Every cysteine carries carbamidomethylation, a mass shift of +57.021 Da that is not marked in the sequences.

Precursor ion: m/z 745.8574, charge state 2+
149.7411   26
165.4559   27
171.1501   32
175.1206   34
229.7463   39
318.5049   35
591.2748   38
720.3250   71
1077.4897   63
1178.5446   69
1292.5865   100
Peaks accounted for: 175.1206 [y1+], 720.3250 [y6+], 1077.4897 [y9+], 1178.5446 [y10+], 1292.5865 [y11+], 171.1501 [a2+]
Peptide call: VVNTDEIENQSSR [0.99]
Modifications: none
Calculated monoisotopic mass: 1489.7009 Da
Share of listed intensity explained: 69%
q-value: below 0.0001
Protein: 3-mercaptopyruvate sulfurtransferase (sseA, A0A0D8FQA2)
Protein's organism: Ferrimicrobium acidiphilum
Order not shown by the fragments: D5-I7, E8-S12

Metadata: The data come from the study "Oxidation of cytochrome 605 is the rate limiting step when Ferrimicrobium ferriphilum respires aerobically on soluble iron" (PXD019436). Organism: Ferrimicrobium acidiphilum DSM 19497. Sample conditions: strain: DSM 19497; material: cells. Enzyme used for proteolysis: trypsin. Instrument: Orbitrap Fusion (fragmentation by HCD).